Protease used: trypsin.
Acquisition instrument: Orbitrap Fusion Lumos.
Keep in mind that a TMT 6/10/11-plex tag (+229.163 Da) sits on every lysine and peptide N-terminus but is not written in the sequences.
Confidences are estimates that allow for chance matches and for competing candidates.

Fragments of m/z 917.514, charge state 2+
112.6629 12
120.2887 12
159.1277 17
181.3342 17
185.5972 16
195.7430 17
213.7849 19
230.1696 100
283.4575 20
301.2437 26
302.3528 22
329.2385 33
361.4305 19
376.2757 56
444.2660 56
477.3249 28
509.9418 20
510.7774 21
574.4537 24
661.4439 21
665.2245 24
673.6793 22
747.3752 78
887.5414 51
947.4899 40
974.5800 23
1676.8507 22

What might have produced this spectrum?
- VDTSDLSPEALTK (very strong)

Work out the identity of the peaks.
230.17 [intact tag], 301.24 [a1], 329.24 [b1], 376.28 [y1], 444.27 [b2], 477.32 [y2], 661.44 [y4], 747.38 [b5], 887.54 [y6], 947.49 [b7], 974.58 [y7]

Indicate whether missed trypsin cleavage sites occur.
Missed sites: 0.

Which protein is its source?
FHF complex subunit HOOK interacting protein 1A (FHIP1A, A0A8C0N376), residues 945 to 957 (not unique: other genes encoding it, 2).

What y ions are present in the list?
y1, y2, y4, y6 and y7.

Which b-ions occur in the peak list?
b1, b2, b5 and b7.